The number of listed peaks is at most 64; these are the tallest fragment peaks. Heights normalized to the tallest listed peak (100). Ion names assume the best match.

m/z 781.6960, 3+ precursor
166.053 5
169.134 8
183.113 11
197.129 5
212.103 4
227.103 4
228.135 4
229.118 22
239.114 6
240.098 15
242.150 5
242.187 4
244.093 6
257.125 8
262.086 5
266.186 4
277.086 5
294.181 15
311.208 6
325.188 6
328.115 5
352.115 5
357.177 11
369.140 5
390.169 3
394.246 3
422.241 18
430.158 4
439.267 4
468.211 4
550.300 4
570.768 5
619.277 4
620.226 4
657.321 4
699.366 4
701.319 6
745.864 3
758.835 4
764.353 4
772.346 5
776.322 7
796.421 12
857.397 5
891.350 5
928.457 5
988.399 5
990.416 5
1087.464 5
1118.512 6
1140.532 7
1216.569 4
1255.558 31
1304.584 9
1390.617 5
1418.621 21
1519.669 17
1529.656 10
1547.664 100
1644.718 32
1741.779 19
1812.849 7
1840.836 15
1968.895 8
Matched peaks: [(699.366, "y6"), (796.421, "y7 +P"), (244.093, "b3 +GAD"), (430.158, "b5 +GE"), (657.321, "b7 +KV"), (772.346, "b8 +D"), (928.457, "b9 +R"), (1140.532, "b11 +PD"), (570.768, "b11²⁺"), (1255.558, "b12 +D"), (1418.621, "b13 +Y"), (1547.664, "b14 +E"), (1644.718, "b15 +P"), (1741.779, "b16 +P"), (1840.836, "b17 +V"), (1968.895, "b18 +Q"), (229.118, "y2-H2O"), (357.177, "y3-H2O"), (619.277, "b12-H2O²⁺"), (1529.656, "b14-H2O"), (1390.617, "a13"), (1519.669, "a14"), (1812.849, "a17"), (169.134, "internal PV-CO"), (197.129, "internal PV"), (227.103, "internal EP"), (228.135, "internal VQ"), (257.125, "internal QQ"), (294.181, "internal PPV"), (325.188, "internal PVQ"), (328.115, "internal PDD"), (390.169, "internal YEP"), (422.241, "internal PPVQ"), (550.300, "internal PPVQQ")]
Proposed peptide: GADGEKVDRPDDYEPPVQQEV [very strong]
PTMs: none
Formula: C99H151N27O39
Mass error: -0.0 ppm
Bond coverage: 13 of 20
Source protein: Small ribosomal subunit protein eS1 (rps-3A, P48154)
Measured neutral mass: 2342.066 Da
Specificity: one end was not made by the enzyme

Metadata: This one is from Caenorhabditis elegans. Conditions of this sample: strain: syp-4::ha(ie29); gfp::cosa-1(meIs8); genotype: HA-tagged SYP-4, GFP-tagged COSA-1; material: meiotic nuclei from germline; time: young adult (48 hours after L1); medium: peptone-enriched nematode growth medium with E. coli OP50; treatment: bait: anti-HA antibody (SYP-4::HA); extract: anti-HA immunoprecipitation, in-gel digestion. Digest: chymotrypsin.